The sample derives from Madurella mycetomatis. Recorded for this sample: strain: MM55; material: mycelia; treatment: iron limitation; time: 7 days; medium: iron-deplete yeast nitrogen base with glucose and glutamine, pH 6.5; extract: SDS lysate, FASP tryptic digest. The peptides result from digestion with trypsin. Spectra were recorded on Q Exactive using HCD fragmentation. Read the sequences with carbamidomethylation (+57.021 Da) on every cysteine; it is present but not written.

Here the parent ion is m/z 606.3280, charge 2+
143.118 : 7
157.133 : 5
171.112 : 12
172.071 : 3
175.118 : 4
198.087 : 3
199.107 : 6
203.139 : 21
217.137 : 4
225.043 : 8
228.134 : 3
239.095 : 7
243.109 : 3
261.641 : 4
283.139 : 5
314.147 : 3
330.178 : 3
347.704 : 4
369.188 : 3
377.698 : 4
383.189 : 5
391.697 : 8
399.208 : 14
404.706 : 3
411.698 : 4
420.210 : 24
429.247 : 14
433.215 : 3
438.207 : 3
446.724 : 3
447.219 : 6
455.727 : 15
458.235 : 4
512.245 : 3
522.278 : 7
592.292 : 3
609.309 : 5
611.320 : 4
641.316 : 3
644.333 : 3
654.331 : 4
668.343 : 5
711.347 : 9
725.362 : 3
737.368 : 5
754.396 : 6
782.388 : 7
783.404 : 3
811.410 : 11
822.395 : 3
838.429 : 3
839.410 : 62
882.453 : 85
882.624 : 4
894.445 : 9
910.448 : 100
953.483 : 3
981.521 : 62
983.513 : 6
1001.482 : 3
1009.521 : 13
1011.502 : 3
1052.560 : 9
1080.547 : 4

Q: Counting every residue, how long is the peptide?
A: 14 amino acid residues.

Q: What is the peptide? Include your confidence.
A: GNARPTGGAGAVAL
Confidence: 99%

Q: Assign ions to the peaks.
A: 203.139 (y2 +AL); 172.071 (b2 +GN); 243.109 (b3 +A); 399.208 (b4 +R); 654.331 (b7 +PTG); 711.347 (b8 +G); 782.388 (b9 +A); 391.697 (b9 2+); 839.410 (b10 +G); 420.210 (b10 2+); 910.448 (b11 +A); 455.727 (b11 2+); 1009.521 (b12 +V); 1080.547 (b13 +A); 383.189 (b9-NH3 2+); 822.395 (b10-NH3); 411.698 (b10-NH3 2+); 446.724 (b11-H2O 2+); 447.219 (b11-NH3 2+); 754.396 (a9); 811.410 (a10); 882.453 (a11); 981.521 (a12); 1052.560 (a13); 143.118 (internal-AV-CO); 171.112 (internal-AV); 199.107 (internal-PT); 228.134 (internal-GAV)